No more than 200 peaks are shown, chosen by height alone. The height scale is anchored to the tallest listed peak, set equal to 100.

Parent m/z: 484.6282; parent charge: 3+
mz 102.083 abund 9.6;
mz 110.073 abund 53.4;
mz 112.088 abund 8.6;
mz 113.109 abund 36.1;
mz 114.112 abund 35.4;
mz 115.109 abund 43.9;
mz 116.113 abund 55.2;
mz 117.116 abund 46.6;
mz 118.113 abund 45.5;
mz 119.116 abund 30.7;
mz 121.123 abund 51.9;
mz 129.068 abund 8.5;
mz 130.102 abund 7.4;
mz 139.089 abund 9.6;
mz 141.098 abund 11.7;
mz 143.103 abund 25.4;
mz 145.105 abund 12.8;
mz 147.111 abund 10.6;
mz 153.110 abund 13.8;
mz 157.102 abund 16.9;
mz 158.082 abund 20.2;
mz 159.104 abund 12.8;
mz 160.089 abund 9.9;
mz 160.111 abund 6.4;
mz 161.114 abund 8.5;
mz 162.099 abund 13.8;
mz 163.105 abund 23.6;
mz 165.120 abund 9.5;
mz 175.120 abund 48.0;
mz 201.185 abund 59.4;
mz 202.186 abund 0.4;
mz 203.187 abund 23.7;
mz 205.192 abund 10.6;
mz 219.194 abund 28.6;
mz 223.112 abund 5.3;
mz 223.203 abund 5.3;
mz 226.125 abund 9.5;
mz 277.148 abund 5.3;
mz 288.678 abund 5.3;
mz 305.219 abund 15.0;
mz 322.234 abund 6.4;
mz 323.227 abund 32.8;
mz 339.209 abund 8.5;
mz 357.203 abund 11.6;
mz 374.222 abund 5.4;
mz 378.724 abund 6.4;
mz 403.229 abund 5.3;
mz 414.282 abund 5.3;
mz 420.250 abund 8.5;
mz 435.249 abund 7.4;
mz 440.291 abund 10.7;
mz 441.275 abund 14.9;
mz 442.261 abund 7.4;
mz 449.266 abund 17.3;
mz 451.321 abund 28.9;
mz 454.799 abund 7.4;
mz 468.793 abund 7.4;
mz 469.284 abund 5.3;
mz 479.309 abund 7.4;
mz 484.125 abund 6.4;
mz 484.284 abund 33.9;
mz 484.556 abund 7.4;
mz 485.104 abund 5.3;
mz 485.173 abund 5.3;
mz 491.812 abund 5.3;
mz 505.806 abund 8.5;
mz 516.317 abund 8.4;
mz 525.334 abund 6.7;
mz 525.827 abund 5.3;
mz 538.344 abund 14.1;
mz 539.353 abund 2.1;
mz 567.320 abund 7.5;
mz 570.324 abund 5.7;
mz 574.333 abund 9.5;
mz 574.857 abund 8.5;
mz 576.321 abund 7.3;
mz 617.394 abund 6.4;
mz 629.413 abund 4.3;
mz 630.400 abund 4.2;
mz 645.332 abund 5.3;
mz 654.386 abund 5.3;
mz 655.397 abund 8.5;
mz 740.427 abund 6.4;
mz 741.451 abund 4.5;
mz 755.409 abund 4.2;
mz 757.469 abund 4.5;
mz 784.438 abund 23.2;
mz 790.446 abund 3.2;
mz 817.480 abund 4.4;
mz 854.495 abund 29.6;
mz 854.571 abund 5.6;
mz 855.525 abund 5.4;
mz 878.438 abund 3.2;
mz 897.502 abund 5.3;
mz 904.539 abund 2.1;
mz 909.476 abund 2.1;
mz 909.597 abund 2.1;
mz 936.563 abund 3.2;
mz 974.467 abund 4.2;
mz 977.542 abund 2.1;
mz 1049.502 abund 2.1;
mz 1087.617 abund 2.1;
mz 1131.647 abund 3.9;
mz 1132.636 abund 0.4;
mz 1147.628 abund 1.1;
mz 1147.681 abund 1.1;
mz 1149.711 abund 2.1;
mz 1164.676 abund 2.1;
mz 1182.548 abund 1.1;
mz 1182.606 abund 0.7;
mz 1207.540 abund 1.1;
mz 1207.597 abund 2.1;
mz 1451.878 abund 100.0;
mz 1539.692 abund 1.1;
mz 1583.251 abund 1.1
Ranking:
1. [iTRAQ8plex]-HRPQLLVER (very high)
Precursor mass error: -3.3 ppm | Explained intensity: 41% | Bonds covered: 7 of 8 | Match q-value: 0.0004 | Species: Homo sapiens
Ion assignments:
1451.878 → precursor
116.113 → reporter
110.073 → imm. H
175.120 → y1
117.116 → reporter
118.113 → reporter
115.109 → reporter
113.109 → reporter
114.112 → reporter
119.116 → reporter
854.495 → y7
112.088 → imm. R-NH3
339.209 → b3-H2O^2
505.806 → y8^2
574.857 → b7^2
516.317 → y4
468.793 → b5^2
525.334 → b6^2
740.427 → y6-NH3
403.229 → y3
414.282 → a1
757.469 → y6
936.563 → b5

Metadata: Species: Homo sapiens. Recorded for this sample: strain: Calu-3; material: cells. The peptides come from proteins digested with trypsin. MS used: TripleTOF 5600.